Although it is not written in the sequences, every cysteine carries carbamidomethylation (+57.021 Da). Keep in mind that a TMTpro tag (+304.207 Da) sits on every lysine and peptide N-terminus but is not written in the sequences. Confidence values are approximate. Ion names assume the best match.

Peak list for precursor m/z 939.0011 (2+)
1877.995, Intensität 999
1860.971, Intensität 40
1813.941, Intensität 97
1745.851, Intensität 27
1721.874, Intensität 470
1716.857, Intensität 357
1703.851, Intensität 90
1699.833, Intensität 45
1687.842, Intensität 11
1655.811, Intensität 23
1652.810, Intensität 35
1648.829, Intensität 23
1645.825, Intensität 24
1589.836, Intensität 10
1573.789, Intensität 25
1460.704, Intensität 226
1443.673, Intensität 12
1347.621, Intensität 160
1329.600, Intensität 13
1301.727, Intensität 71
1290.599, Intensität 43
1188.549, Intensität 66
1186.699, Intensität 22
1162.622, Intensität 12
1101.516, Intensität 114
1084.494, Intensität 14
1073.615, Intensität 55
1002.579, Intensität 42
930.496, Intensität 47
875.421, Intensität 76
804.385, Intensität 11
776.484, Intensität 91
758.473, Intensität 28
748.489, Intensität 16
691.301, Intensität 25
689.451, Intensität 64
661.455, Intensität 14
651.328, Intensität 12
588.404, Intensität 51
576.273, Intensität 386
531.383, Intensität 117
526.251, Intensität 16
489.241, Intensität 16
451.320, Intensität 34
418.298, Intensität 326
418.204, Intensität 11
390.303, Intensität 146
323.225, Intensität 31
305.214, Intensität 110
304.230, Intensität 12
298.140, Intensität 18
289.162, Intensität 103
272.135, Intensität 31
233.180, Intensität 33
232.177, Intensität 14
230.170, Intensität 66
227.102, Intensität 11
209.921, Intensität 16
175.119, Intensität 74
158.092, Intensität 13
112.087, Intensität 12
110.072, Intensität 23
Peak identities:
y1 175.12
y2 289.16
y3 418.20
y4 489.24
y5 576.27
y6 691.30
y7 804.39
y8 875.42
y10 1101.52
y11 1188.55
b1 418.30
b2 531.38
b3 588.40
b4 689.45
b5 776.48
b7 1002.58
b8 1073.62
b9 1186.70
b10 1301.73
y1-NH3 158.09
y2-NH3 272.14
y10-NH3 1084.49
y13-NH3 1329.60
b5-H2O 758.47
a1 390.30
a4 661.46
a5 748.49
internal PEA 298.14
internal PEAID 526.25
imm. R-NH3 112.09
tag ion 305.21
Interpretation: ILGTSPEAIDSAENR
Estimated probability: 0.99
Molecular formula: C73[13C]7H134N20[15N]2O29 | Bonds covered: 13 of 14 | Species: Python bivittatus | Measured neutral mass: 1875.988 Da | Order taken from the database: P6-E7

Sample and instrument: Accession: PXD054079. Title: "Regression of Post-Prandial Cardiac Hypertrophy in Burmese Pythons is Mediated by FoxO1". The sample originates from Python bivittatus. Conditions of this sample: material: heart ventricle tissue; mixed: pooled feeding timepoints (TMT multiplex). The enzyme used for digestion was trypsin. Tandem mass spectra were obtained on Q Exactive HF-X. Peaks come from MaxQuant's processed lists, in which most multiply charged fragments are given as 1+.